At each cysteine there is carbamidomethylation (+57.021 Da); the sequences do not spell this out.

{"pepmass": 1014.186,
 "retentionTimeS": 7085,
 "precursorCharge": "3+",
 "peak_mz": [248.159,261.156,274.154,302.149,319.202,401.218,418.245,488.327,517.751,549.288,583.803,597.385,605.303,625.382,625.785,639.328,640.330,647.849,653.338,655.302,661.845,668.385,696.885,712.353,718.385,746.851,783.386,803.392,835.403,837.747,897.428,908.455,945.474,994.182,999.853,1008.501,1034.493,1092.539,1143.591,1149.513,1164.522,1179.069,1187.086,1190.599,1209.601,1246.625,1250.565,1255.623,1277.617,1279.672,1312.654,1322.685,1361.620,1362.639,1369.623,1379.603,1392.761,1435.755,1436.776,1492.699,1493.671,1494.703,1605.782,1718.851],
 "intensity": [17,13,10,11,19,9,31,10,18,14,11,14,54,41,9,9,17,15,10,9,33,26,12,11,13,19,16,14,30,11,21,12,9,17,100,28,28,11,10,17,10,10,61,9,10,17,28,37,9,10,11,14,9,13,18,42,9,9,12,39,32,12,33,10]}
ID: [Carbamyl]-KFVIHPESNNLIIIETDHNAYTEATK
ID confidence: 0.99
Mods: carbamylation on the N-terminus
Molecular formula: C135H210N36O44
Bond coverage: 17 of 25
Protein match: Splicing factor 3B subunit 3 (SF3B3, Q15393)
Protein's organism: Homo sapiens
Measured neutral mass: 3039.536 Da
Fragment ions: 248.159 y2; 319.202 y3; 549.288 y5; 712.353 y6; 783.386 y7; 897.428 y8; 1034.493 y9; 517.751 y9²⁺; 1149.513 y10; 1250.565 y11; 625.785 y11²⁺; 1379.603 y12; 1492.699 y13; 746.851 y13²⁺; 1605.782 y14; 803.392 y14²⁺; 1718.851 y15; 1187.086 y21²⁺; 1255.623 y22²⁺; 418.245 b3; 668.385 b5; 1209.601 b10; 605.303 b10²⁺; 1322.685 b11; 661.845 b11²⁺; 1435.755 b12; 718.385 b12²⁺; 1246.625 b21²⁺; 1361.620 y12-H2O; 302.149 b2-NH3; 401.218 b3-NH3; 653.338 b11-NH3²⁺; 1008.501 p-NH3³⁺; 655.302 internal PESNNL

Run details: Source organism: Homo sapiens. The sample: strain: LoVo. Peptides were generated by digestion with trypsin. The experiment used HCD for fragmentation.